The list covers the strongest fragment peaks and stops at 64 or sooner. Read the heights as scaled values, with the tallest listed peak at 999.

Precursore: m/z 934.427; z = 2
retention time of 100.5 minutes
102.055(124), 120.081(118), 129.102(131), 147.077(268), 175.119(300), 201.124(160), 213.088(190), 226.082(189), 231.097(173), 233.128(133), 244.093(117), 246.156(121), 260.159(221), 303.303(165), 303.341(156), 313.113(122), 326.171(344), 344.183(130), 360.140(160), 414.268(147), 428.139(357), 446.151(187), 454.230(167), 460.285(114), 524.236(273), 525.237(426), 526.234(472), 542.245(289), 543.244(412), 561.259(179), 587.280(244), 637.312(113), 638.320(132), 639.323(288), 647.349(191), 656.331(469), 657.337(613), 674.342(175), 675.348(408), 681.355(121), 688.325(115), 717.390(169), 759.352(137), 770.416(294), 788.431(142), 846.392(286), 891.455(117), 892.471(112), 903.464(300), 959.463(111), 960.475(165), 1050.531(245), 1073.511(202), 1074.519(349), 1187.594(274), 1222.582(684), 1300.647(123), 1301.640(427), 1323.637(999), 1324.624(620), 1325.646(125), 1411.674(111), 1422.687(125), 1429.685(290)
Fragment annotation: 102.055: a1, 120.081: imm(F), 175.119: y1, 226.082: b2-H2O, 244.093: b2, 313.113: b3-H2O, 428.139: b4-H2O, 446.151: b4, 460.285: y4, 717.390: y6, 903.464: y7, 1050.531: y8, 1222.582: y10, 1323.637: y11, 1422.687: y12
Putative peptide: ENSDVTGDFWEQTAIR [very strong]
Molecular formula: C80H118N22O30; Calculated monoisotopic mass: 1866.8384 Da; Matched intensity: 27%; Bond coverage: 9 of 15; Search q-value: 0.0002; Residues whose order the peaks leave open: E1-N2, S3-D4, G7-D8, E11-Q12, T13-I15

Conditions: The protein sample was treated with trypsin for digestion. Fragmentation technique: HCD.